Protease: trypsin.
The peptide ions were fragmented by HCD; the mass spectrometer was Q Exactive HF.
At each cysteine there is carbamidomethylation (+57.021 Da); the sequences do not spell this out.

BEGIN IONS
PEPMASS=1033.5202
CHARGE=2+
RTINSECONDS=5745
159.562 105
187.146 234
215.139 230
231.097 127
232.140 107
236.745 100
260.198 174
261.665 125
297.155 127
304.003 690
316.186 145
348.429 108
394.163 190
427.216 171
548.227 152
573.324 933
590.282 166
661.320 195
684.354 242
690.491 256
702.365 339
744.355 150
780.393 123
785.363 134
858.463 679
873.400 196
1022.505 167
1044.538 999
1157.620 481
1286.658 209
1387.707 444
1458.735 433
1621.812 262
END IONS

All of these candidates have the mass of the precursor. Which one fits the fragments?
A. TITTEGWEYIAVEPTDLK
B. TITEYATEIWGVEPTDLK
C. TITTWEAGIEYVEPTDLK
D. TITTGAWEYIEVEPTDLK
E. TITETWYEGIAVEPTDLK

Option: B; peptide: TITEYATEIWGVEPTDLK. Matched b and y ions: 5 for A, 13 for B, 5 for C, 5 for D and 6 for E.

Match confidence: 0.99
Peak annotations: 187.15 a2, 215.14 b2, 231.10 int(TE), 260.20 y2, 316.19 b3, 394.16 int(TEY), 427.22 b4-18, 573.32 y5, 590.28 b5-18, 661.32 b6-18, 684.35 y6-18, 702.37 y6, 858.46 y8, 1022.51 b9, 1044.54 y9, 1157.62 y10, 1286.66 y11, 1387.71 y12, 1458.74 y13, 1621.81 y14